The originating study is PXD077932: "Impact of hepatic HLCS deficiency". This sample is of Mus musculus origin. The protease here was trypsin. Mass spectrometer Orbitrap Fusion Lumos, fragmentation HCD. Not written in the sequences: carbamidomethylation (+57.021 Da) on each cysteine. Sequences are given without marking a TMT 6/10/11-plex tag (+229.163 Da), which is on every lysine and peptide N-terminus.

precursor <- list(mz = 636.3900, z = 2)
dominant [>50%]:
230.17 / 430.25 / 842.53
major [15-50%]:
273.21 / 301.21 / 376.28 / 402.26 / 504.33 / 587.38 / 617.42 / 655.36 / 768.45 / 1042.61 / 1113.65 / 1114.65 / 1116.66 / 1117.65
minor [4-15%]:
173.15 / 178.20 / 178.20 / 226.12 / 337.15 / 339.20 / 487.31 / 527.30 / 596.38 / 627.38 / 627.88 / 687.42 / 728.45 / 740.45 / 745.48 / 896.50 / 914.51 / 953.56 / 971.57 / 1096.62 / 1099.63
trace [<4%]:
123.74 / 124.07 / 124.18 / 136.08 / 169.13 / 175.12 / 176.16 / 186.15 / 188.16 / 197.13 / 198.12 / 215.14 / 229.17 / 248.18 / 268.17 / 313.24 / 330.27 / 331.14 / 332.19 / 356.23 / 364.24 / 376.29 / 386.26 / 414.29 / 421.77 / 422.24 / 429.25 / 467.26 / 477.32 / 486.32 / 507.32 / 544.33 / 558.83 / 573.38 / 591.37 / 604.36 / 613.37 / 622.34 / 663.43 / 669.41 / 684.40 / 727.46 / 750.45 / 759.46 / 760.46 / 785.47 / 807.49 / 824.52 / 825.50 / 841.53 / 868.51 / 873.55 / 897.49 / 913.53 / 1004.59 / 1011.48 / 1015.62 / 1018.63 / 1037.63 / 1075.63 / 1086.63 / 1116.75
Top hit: AEPQLQK
How sure: 0.99
Monoisotopic mass: 1270.7651 Da
Precursor mass error: +0.3 ppm
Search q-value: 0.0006
Source protein: Beta-hexosaminidase subunit beta (Hexb, P20060)
Location: 99-105
Organism: Mus musculus
Order not shown by the fragments: none
Ions assigned:
198.12: int. PQ-CO
226.12: int. PQ
230.17: cleaved tag
273.21: a1+
301.21: b1+
339.20: int. PQL
376.28: y1+
402.26: a2+
421.77: y5++
430.25: b2+
467.26: int. PQLQ
486.32: y2-H2O+
487.31: y2-NH3+
504.33: y2+
527.30: b3+
617.42: y3+
627.38: precursor-H2O++
627.88: precursor-NH3++
655.36: b4+
727.46: y4-H2O+
728.45: y4-NH3+
740.45: a5+
745.48: y4+
768.45: b5+
825.50: y5-NH3+
842.53: y5+
868.51: a6+
896.50: b6+
953.56: y6-H2O+
971.57: y6+